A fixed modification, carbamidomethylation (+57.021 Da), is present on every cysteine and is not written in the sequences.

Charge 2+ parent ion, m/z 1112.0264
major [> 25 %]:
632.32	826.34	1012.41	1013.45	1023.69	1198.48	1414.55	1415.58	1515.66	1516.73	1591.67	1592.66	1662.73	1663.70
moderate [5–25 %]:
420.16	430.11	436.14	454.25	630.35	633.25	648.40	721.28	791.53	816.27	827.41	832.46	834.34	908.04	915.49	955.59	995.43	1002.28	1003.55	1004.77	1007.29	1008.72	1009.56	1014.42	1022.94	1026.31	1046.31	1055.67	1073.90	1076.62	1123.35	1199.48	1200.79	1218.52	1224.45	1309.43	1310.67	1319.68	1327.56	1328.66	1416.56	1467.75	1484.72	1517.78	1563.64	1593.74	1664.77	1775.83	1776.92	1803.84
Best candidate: AQTFLFTSESVGEGHPDKIC (prob. 0.99)
Modified residues: only the fixed ones | Elemental formula: C97H147N25O33S | Precursor error: +3.1 ppm | Share of listed intensity explained: 65% | Bonds covered: 12 of 19 | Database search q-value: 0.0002 | Protein's organism: Schizosaccharomyces pombe | Precursor neutral mass: 2222.038 Da | Residues the ladder does not order: Q2-F4, S10-V11, G12-E13, G14-H15, P16-D17, K18-I19
Fragment matches:
420.16 y3
632.32 y5
826.34 y7
1012.41 y9
1198.48 y11
1327.56 y12
1414.55 y13
1515.66 y14
1662.73 y15
1775.83 y16
1076.62 y19(2+)
1591.67 b15
1803.84 b17
1022.94 b19(2+)
995.43 y9-NH3
1003.55 y18-H2O(2+)
430.11 b4-H2O
633.25 y5+i
827.41 y7+i
1013.45 y9+i
1199.48 y11+i
1328.66 y12+i
1415.58 y13+i
1516.73 y14+i
1592.66 b15+i
1663.70 y15+i
1776.92 y16+i

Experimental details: The sample was sourced from Schizosaccharomyces pombe OY26. Proteolysis was carried out with Asp-N. Spectra from LTQ Orbitrap Elite, fragmentation method CID. Fragment tolerance: 0.5 m/z.